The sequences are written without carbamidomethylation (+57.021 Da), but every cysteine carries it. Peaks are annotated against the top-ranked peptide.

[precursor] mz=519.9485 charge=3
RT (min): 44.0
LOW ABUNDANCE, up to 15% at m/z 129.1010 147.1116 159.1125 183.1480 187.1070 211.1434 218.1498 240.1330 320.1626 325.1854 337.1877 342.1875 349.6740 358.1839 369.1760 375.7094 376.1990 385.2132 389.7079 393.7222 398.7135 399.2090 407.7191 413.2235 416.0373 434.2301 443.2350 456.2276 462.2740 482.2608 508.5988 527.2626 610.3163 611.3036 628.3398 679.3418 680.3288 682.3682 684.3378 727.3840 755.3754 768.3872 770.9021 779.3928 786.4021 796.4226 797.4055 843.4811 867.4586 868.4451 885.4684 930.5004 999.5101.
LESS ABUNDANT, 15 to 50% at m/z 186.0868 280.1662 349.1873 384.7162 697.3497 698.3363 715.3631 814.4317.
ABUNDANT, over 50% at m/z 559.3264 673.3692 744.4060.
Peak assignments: [(147.1116, "y(1)"), (218.1498, "y(2)"), (349.1873, "y(3)"), (462.2740, "y(4)"), (559.3264, "y(5)"), (280.1662, "y(5)++"), (673.3692, "y(6)"), (337.1877, "y(6)++"), (744.4060, "y(7)"), (843.4811, "y(8)"), (930.5004, "y(9)"), (715.3631, "b(6)"), (358.1839, "b(6)++"), (814.4317, "b(7)"), (407.7191, "b(7)++"), (885.4684, "b(8)"), (443.2350, "b(8)++"), (999.5101, "b(9)"), (129.1010, "y(1)-H2O"), (727.3840, "y(7)-NH3"), (240.1330, "b(2)-NH3"), (369.1760, "b(3)-NH3"), (482.2608, "b(4)-NH3"), (610.3163, "b(5)-H2O"), (611.3036, "b(5)-NH3"), (697.3497, "b(6)-H2O"), (698.3363, "b(6)-NH3"), (349.6740, "b(6)-NH3++"), (796.4226, "b(7)-H2O"), (797.4055, "b(7)-NH3"), (398.7135, "b(7)-H2O++"), (399.2090, "b(7)-NH3++"), (867.4586, "b(8)-H2O"), (868.4451, "b(8)-NH3"), (434.2301, "b(8)-H2O++"), (159.1125, "int SV-CO"), (183.1480, "int PI-CO"), (186.0868, "int AN"), (187.1070, "int SV"), (211.1434, "int PI"), (325.1854, "int NPI"), (413.2235, "int PIMA"), (456.2276, "int NPIM")]
Top hit: QKELESVANPIMAK
Conf.: 99%
Runners-up: none found
Molecular formula: C67H116N18O22S | Protein: Probable heat shock protein ssa2 (ssa2, O59855) | Residues: 594-607 | Observed mass: 1556.824 Da | Order not fixed by the main ion series: Q1-E5

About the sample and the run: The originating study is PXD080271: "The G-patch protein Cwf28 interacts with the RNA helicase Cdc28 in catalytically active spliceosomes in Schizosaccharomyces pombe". Sample organism: Schizosaccharomyces pombe. The study asks which proteins associate with the essential fission yeast G-patch protein Cwf28, to place it within the spliceosome. Native Cwf28-containing complexes were isolated by tandem affinity purification from a TAP-tagged strain and identified by LC-MS/MS. Two biological replicates were each measured in technical duplicate, with no control pulldown. Conditions of this sample: strain: h- cwf28-TAP::KanMX4; genotype: Cwf28 C-terminally TAP-tagged; material: tandem affinity purification eluate from cells; treatment: bait: Cwf28-TAP; medium: YE + 5S, 32 °C; extract: tandem affinity purification, tryptic digest. Digestion was done with trypsin. The instrument in this experiment was LTQ Orbitrap Elite; ions were fragmented by HCD.